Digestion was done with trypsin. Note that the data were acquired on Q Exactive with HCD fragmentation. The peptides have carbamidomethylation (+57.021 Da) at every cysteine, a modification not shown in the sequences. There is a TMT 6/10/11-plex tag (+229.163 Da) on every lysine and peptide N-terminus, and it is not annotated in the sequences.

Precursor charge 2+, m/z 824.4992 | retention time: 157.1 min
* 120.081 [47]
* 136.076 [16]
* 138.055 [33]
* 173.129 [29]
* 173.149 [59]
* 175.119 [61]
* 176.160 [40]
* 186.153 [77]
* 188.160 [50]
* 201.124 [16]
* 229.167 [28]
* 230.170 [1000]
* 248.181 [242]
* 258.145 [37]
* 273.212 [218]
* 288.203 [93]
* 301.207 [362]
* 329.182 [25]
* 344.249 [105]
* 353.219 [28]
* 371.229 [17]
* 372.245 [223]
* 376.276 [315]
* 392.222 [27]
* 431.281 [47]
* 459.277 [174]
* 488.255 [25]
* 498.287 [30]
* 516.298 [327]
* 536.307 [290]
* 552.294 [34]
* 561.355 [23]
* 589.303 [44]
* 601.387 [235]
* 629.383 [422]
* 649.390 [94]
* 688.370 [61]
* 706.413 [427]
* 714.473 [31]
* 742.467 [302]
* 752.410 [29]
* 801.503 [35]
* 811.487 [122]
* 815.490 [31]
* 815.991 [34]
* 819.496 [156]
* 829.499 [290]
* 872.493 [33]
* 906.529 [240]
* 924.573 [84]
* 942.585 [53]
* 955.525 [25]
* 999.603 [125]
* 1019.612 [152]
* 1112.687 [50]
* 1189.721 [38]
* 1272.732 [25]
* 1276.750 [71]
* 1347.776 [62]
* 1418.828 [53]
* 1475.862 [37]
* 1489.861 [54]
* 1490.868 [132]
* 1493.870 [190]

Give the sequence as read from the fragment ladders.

The precursor, m/z 824.4992 with charge state 2+, has neutral mass 1646.984 Da.

y series, read from the C-terminus, beginning at water plus a proton (19.018):
y1 376.276: +357.258 = K(+229.16)
y2 536.307: +160.031 = C(+57.02)
y3 649.390: +113.083 = L/I
y4 706.413: +57.023 = G
y5 819.496: +113.083 = L/I
y6 906.529: +87.033 = S
y7 1019.612: +113.083 = L/I
y9 1189.721: +170.109 = a gap (could be A + V, or G + L/I, in either order)
y10 1276.750: +87.029 = S
y11 1347.776: +71.026 = A
Subtracting the last y ion from MH+: 300.22 = A with the terminal +229.16

From the N-terminus, the b series, with one proton (1.007) as its origin:
b1 301.207: +300.200 = A with the terminal +229.16
b2 372.245: +71.038 = A
b3 459.277: +87.032 = S
b4 516.298: +57.021 = G
b5 629.383: +113.085 = L/I
b6 742.467: +113.084 = L/I
b7 829.499: +87.032 = S
b8 942.585: +113.086 = L/I
b9 999.603: +57.018 = G
b10 1112.687: +113.084 = L/I
Delta mass, final b ion to full peptide (MH+ minus water): 517.29 = a gap (could be C(+57.02) + K(+229.16), in either order)

So the match is AASGLLSIGLCK, and its mass works out to 1646.980 Da. The mass differences alone cannot distinguish L from I.

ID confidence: confident
Peak assignments:
230.170: intact tag
706.413: y_4
629.383: b_5
301.207: b_1
516.298: b_4
376.276: y_1
742.467: b_6
829.499: b_7
536.307: y_2
906.529: y_6
601.387: a_5
372.245: b_2
273.212: a_1
459.277: b_3
819.496: y_5
1019.612: y_7
999.603: b_9
811.487: b_7-H2O
344.249: a_2
649.390: y_3
924.573: b_8-H2O
1276.750: y_10
1347.776: y_11
942.585: b_8
1112.687: b_10
431.281: a_3
1189.721: y_9
258.145: int(SGL)
801.503: a_7
815.991: p-NH3++
714.473: a_6
815.490: p-H2O++
498.287: b_4-H2O
173.129: int(LS-CO)
329.182: int(ASGL)
371.229: int(SGLL)
201.124: int(LS)